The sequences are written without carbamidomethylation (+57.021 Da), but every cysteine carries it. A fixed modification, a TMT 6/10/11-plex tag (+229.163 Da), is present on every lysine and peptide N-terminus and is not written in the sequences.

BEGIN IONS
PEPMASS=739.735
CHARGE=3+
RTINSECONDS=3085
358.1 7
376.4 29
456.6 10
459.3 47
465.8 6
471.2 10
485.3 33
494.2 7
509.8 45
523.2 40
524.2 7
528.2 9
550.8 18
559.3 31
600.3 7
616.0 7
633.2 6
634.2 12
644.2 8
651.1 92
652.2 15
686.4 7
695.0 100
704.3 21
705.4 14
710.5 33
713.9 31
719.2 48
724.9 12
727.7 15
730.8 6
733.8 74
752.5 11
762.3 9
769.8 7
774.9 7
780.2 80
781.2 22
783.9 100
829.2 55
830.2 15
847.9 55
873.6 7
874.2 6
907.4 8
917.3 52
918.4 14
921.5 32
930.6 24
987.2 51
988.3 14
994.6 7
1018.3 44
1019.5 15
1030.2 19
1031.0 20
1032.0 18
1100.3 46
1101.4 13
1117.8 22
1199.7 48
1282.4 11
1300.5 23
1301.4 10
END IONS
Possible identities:
1) GALGGEDTGIVTHEQFK (confidence 99%)
Molecular formula: C92[13C]8H159N23[15N]2O31
Share of listed intensity explained: 80%
Bond coverage: 14 of 16
Measured neutral mass: 2216.183 Da
Fragment ions:
783.9  b14^2
695.0  y10^2
651.1  y3
780.2  y4
733.8  p-H2O^3
829.2  b7
847.9  b15^2
917.3  y5
987.2  b9
719.2  b13^2
459.3  y5^2
1100.3  b10
509.8  y6^2
1018.3  y6
523.2  y2
485.3  b9-H2O^2
921.5  b16^2
559.3  y7^2
930.6  y15^2
1300.5  b12
781.2  y4 isotope
550.8  b10^2
830.2  b7 isotope
652.2  y3 isotope
1019.5  y6 isotope
918.4  y5 isotope
988.3  b9 isotope
1101.4  b10 isotope
634.2  y3-NH3
1282.4  b12-H2O
752.5  y11^2
1301.4  b12 isotope
456.6  b8-H2O^2
471.2  b3
528.2  b4
762.3  y4-H2O
644.2  y9^2 or y16^3
774.9  b14-H2O^2
873.6  y14^2
494.2  b9^2
600.3  b11^2
524.2  y2 isotope
616.0  y8^2
633.2  y3-H2O
465.8  b8^2

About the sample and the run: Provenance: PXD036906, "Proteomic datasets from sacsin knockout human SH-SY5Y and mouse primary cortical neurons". Species: Mus musculus. Proteins were cut into peptides with trypsin. Peptides were fragmented with CID. Fragment tolerance: 0.5 m/z.